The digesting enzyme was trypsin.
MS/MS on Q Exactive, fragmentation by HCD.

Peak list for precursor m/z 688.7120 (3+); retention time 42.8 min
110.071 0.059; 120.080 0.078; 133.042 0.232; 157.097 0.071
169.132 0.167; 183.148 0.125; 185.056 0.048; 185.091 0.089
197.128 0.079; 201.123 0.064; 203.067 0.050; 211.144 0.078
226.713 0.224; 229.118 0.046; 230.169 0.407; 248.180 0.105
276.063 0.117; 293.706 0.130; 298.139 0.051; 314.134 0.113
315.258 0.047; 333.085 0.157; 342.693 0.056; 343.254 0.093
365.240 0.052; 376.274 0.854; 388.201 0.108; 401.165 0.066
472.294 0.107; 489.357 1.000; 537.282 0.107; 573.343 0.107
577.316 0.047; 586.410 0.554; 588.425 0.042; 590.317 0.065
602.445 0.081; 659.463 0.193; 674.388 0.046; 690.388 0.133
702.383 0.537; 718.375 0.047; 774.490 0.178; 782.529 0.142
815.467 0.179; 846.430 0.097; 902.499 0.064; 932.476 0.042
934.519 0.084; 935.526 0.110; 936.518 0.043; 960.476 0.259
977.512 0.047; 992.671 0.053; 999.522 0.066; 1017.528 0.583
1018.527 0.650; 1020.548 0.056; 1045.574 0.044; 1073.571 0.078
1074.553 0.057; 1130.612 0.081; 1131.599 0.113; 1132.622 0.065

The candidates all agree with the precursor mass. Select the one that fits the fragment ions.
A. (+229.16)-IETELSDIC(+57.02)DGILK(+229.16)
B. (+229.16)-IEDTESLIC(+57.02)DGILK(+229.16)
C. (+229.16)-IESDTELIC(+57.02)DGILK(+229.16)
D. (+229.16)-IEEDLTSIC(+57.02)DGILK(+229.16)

Answer: A, (+229.16)-IETELSDIC(+57.02)DGILK(+229.16). Totals of matched b and y ions: 14 for A, 10 for B, 10 for C and 10 for D.

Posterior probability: 99%
Explained peaks:
133.042,Imm-C(cam)
185.056,int SD-H2O
201.123,int LS
203.067,int SD
229.118,int DI
230.169,cleaved tag
276.063,int C(+57.02)D
315.258,a1
333.085,int C(+57.02)DG
343.254,b1
376.274,y1
472.294,b2
489.357,y2
573.343,b3
602.445,y3
659.463,y4
674.388,a4
702.383,b4
774.490,y5
815.467,b5
902.499,b6
934.519,y6
999.522,b7-H2O
1017.528,b7
1018.527,b7 13C
1130.612,b8
1131.599,b8 13C